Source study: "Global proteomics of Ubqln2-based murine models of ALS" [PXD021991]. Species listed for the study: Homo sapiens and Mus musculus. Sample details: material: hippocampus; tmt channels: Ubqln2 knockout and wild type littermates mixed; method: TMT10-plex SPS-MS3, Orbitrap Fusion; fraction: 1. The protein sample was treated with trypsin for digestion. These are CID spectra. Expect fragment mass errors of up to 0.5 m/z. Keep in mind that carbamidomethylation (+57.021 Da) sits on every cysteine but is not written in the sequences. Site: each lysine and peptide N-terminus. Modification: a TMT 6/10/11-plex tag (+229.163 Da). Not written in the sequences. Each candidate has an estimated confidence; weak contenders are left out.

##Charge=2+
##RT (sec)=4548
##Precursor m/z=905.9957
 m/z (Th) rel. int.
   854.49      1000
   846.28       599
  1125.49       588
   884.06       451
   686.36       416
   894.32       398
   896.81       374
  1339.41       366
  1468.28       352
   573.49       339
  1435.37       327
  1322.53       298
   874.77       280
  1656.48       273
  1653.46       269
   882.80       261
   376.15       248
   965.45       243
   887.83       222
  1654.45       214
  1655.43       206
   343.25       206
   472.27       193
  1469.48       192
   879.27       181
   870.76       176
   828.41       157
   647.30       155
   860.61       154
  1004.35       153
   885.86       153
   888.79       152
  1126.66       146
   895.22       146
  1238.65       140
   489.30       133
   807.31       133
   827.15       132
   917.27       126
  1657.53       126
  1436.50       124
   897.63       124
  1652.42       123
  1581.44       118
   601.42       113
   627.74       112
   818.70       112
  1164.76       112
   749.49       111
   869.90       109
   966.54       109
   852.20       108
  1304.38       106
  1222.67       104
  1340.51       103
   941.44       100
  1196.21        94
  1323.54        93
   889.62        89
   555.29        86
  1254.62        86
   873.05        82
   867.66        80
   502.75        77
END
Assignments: 376.15: y1 | 489.30: y2 | 647.30: y4 | 807.31: y5 | 894.32: y6 | 965.45: y7 | 1125.49: y8 | 1238.65: y9 | 1339.41: y10 | 1468.28: y11 | 343.25: b1 | 472.27: b2 | 573.49: b3 | 686.36: b4 | 846.28: b5 | 917.27: b6 | 1004.35: b7 | 502.75: b7++ | 1322.53: b10 | 1435.37: b11 | 555.29: b3-H2O | 828.41: b5-H2O | 1304.38: b10-H2O | 896.81: parent-H2O++ | 895.22: y6 M+1 | 966.54: y7 M+1 | 1126.66: y8 M+1 | 1323.54: b10 M+1 | 1340.51: y10 M+1 | 1436.50: b11 M+1
Suggested sequence: IETLCASCSALK - 0.99
Modified residues: only the fixed ones | Formula: C71[13C]8H137N17[15N]2O24S2 | Precursor mass error: +1.9 ppm | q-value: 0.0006